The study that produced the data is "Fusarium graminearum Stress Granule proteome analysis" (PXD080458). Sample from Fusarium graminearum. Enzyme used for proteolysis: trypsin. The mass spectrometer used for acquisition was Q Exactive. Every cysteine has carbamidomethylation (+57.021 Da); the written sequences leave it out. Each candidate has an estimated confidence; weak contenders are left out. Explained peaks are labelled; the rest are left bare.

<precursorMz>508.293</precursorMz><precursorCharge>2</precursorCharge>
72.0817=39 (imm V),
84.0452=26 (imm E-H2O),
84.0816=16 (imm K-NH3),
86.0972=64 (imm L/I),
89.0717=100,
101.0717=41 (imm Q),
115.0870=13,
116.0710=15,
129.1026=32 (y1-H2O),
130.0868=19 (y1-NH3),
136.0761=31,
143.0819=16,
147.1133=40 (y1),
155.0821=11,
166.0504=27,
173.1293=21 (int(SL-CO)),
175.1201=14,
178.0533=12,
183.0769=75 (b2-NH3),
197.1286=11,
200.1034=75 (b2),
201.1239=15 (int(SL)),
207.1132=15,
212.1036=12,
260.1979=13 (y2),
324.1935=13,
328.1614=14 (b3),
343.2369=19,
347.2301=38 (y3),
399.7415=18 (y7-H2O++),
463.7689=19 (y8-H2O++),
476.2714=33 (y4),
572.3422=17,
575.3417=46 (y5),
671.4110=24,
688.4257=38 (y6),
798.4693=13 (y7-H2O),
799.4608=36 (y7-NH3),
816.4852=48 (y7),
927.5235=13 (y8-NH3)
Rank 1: AQQLVESLK 0.99
PTMs: none
Molecular formula: C44H78N12O15
Calculated mass: 1014.5710 Da
Intensity explained: 69%
Backbone bonds with an ion: 7 of 8
Measured neutral mass: 1014.571 Da